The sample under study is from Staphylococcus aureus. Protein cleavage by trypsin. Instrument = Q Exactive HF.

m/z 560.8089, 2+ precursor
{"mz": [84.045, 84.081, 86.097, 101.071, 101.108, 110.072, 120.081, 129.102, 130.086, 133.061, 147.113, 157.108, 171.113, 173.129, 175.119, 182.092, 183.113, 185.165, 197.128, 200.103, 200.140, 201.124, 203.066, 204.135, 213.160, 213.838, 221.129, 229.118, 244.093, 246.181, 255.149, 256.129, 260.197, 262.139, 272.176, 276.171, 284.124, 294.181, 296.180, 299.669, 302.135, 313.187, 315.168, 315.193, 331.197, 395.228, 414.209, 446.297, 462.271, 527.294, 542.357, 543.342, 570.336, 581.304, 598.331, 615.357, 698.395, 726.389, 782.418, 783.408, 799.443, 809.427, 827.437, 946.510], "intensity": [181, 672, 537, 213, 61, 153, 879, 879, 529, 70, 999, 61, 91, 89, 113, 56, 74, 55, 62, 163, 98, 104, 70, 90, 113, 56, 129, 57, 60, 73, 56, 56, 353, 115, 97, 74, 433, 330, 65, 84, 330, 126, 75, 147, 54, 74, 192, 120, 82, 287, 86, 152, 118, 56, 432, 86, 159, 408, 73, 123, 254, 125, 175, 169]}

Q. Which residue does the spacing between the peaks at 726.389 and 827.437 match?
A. Observed difference: 101.048. Matching residue: threonine (T). Residue mass: 101.048.

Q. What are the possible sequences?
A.
1. RQELAQTFK [99%]

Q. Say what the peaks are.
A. 147.113 [y1 +K], 294.181 [y2 +F], 395.228 [y3 +T], 414.209 [b3 +RQE], 527.294 [b4 +L], 598.331 [b5 +A], 299.669 [b5^2], 726.389 [b6 +Q], 827.437 [b7 +T], 129.102 [y1-H2O], 130.086 [y1-NH3], 276.171 [y2-H2O], 581.304 [b5-NH3], 809.427 [b7-H2O], 570.336 [a5], 698.395 [a6], 799.443 [a7], 200.103 [internal-AQ], 313.187 [internal-LAQ], 84.045 [imm. E-H2O], 84.081 [imm. K-NH3], 86.097 [imm. L/I], 101.071 [imm. Q], 101.108 [imm. K], 120.081 [imm. F]

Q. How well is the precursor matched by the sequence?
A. Error in ppm: -0.4 (calculated m/z 560.8091).

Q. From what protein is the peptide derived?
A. Aspartate--tRNA ligase (aspS, P67014), residues 137 to 145.